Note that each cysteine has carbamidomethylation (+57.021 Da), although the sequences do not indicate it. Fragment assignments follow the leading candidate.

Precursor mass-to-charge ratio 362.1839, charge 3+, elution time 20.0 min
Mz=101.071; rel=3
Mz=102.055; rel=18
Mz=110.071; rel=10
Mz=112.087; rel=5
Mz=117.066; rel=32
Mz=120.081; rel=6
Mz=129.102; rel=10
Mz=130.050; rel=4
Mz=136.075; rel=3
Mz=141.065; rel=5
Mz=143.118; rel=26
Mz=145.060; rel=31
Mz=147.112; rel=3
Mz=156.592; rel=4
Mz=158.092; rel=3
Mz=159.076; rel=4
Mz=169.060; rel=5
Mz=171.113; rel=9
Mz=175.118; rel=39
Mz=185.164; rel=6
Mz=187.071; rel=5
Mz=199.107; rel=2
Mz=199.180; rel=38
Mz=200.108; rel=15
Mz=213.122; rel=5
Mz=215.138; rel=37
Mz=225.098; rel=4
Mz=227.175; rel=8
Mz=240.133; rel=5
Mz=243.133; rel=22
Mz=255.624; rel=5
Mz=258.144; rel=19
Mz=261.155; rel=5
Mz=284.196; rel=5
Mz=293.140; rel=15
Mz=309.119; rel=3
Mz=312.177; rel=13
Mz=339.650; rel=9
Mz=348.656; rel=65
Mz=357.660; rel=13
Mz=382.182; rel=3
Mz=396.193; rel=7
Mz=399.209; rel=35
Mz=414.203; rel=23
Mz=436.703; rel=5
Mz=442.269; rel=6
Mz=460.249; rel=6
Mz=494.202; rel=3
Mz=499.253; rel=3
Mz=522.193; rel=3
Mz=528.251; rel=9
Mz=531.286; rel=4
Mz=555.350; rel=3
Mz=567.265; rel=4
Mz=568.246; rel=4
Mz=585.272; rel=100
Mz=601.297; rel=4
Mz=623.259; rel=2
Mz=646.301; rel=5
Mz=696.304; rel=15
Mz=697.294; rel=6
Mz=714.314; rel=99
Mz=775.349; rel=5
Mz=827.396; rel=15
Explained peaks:
* 102.06 = imm(E)
* 110.07 = imm(H)
* 112.09 = imm(R-NH3)
* 117.07 = a2
* 143.12 = GL-CO internal
* 145.06 = b2
* 156.59 = y2++
* 158.09 = y1-NH3
* 159.08 = EG-CO internal
* 169.06 = EG-H2O internal
* 171.11 = GL internal
* 175.12 = y1
* 187.07 = EG internal
* 199.18 = LI-CO internal
* 200.11 = y3++
* 215.14 = IE-CO internal
* 225.10 = SH internal
* 227.18 = LI internal
* 240.13 = b3-H2O
* 243.13 = IE internal
* 255.62 = y4-H2O++
* 258.14 = b3
* 284.20 = GLI internal
* 293.14 = y5++
* 312.18 = y2
* 348.66 = y6-H2O++
* 357.66 = y6++
* 382.18 = y3-NH3
* 399.21 = y3
* 414.20 = y7++
* 499.25 = y9++
* 528.25 = y4
* 567.27 = y5-H2O
* 568.25 = y5-NH3
* 585.27 = y5
* 696.30 = y6-H2O
* 697.29 = y6-NH3
* 714.31 = y6
* 827.40 = y7
First choice: SGLIEGESHR
Confidence in the match: firm
Alternatives: none
Elemental formula: C44H73N15O17 | Monoisotopic mass: 1083.5309 Da | Mass error: -0.9 ppm | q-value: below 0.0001 | Observed mass: 1083.530 Da | Residues the ladder does not order: none

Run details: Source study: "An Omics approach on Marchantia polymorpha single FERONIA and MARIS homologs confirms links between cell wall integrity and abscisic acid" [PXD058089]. The sample was taken from Marchantia polymorpha. Recorded for this sample: run type: fraction series; material: thallus with rhizoids; pooled conditions: Tak-1, Tak-2, Mpfer-1, Mpmri-1; extract: strong cation exchange fractionation; fraction: SCX fraction 8. Proteolysis: trypsin. Instrument used: Q Exactive Plus. Fragmentation used: HCD.